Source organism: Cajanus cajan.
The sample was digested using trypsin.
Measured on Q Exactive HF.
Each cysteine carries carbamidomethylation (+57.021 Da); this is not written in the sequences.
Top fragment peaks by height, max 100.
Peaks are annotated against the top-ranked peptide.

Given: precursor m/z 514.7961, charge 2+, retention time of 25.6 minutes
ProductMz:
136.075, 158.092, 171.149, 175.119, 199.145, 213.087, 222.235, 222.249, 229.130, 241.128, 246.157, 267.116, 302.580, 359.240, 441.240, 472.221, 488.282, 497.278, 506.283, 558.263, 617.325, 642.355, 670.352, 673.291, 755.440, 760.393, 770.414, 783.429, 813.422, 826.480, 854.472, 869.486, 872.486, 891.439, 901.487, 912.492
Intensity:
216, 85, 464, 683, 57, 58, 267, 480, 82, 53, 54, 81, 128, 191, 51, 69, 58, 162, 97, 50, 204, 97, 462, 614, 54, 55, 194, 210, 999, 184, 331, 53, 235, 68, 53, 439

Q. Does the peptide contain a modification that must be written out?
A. The answer is no.

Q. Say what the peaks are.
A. 175.119 (y1+ +R), 246.157 (y2+ +A), 359.240 (y3+ +I), 488.282 (y4+ +E), 617.325 (y5+ +E), 199.145 (b2+ +VV), 670.352 (b6+), 783.429 (b7+ +I), 854.472 (b8+ +A), 158.092 (y1-NH3+), 229.130 (y2-NH3+), 813.422 (y7-NH3+), 912.492 (y8-NH3+), 171.149 (a2+), 642.355 (a6+), 755.440 (a7+), 826.480 (a8+), 506.283 (prec-NH3++)

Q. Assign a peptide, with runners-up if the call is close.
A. VVGREEIAR, 99%

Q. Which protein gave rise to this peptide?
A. Glycosyltransferase (KK1_028154, A0A151S5H7), residues 421 to 429.

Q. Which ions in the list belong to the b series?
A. b2, b6, b7 and b8.

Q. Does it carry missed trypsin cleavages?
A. The count is 1, after R4.

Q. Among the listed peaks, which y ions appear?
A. y1, y2, y3, y4 and y5.